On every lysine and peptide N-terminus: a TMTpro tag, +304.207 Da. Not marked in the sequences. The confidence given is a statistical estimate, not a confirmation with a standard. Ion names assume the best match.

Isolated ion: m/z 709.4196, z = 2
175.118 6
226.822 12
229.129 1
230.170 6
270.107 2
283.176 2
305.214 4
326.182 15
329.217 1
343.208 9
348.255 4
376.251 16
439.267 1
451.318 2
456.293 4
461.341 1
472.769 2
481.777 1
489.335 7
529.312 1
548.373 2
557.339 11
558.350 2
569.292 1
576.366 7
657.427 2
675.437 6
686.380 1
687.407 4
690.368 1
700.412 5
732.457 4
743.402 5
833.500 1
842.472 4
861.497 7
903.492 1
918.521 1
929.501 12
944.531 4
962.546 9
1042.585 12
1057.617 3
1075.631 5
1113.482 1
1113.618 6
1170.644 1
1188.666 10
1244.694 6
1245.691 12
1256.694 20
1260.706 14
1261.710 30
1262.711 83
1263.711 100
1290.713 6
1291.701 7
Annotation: 175.12 y1 +R, 343.21 y3 +PA, 456.29 y4 +L, 557.34 y5 +T, 686.38 y6 +E, 743.40 y7 +G, 842.47 y8 +V, 929.50 y9 +S, 1042.59 y10 +L, 376.25 b1 +A, 489.34 b2 +L, 576.37 b3 +S, 675.44 b4 +V, 732.46 b5 +G, 861.50 b6 +E, 962.55 b7 +T, 1075.63 b8 +L, 229.13 y2-NH3, 326.18 y3-NH3, 439.27 y4-NH3, 558.35 b3-H2O, 657.43 b4-H2O, 944.53 b7-H2O, 1057.62 b8-H2O, 348.26 a1, 461.34 a2, 548.37 a3, 833.50 a6, 700.41 p-H2O²⁺, 305.21 tag ion
Proposed sequence: ALSVGETLPAR
Chance of being right: 0.99
Mods: only the fixed ones; Theoretical neutral mass: 1416.8261 Da; Error: -1.0 ppm; Matched intensity: 34%; Bond coverage: 9 of 10; Residues the ladder does not order: P9-A10

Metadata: The proteins underwent trypsin digestion. MS/MS acquired on Orbitrap Fusion Lumos.